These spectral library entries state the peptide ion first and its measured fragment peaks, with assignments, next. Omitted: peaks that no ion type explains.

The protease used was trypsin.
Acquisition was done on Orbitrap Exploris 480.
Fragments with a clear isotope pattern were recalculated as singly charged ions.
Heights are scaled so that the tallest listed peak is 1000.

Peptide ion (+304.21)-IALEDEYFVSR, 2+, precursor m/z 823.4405
(120.080 261) = Imm-F
(136.075 440) = Imm-Y
(158.092 80) = y1-NH3
(175.119 198) = y1
(245.125 133) = y2-NH3
(305.214 234) = cleaved tag
(361.218 45) = y3
(390.303 247) = a1
(418.298 366) = b1
(489.335 169) = b2
(602.418 81) = b3
(671.351 296) = y5
(731.460 86) = b4
(782.384 66) = y6-H2O
(800.392 1000) = y6
(846.486 264) = b5
(915.420 257) = y7
(975.530 243) = b6
(1044.455 56) = y8
(1138.593 176) = b7
(1157.541 85) = y9
(1228.582 492) = y10
Conf.: 99%